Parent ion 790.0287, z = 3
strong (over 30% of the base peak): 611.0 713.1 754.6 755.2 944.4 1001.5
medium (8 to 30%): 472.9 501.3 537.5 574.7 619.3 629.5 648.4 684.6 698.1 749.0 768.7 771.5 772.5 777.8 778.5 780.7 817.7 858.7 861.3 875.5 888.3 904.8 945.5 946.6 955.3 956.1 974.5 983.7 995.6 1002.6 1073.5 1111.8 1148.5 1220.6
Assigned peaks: 619.3: y6, 944.4: y9, 472.9: y9²⁺, 1001.5: y10, 501.3: y10²⁺, 1148.5: y11, 574.7: y11²⁺, 648.4: y12²⁺, 698.1: y13²⁺, 771.5: y14²⁺, 974.5: b8, 1073.5: b9, 537.5: b9²⁺, 1220.6: b10, 611.0: b10²⁺, 684.6: b11²⁺, 713.1: b12²⁺, 875.5: b15²⁺, 955.3: b16²⁺, 1111.8: b20²⁺, 945.5: y9 M+1
Best hit: [Carbamidomethyl]-LHGDSPYFVM[Oxidation]FGPDIC[Carbamidomethyl]GPGTK
Certainty: 0.40

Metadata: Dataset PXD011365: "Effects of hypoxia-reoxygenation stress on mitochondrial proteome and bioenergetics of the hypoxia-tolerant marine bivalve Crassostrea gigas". The origin of the sample is Magallana gigas. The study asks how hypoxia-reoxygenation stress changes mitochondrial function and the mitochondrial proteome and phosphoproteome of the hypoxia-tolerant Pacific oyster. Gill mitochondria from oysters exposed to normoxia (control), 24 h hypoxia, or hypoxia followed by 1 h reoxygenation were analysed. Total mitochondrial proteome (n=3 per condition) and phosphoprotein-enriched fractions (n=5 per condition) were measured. Recorded for this sample: material: gill mitochondria; extract: phosphoprotein-enriched mitochondrial proteins. The peptides result from digestion with trypsin. These are CID spectra. Fragment m/z values are accurate only to about 0.5.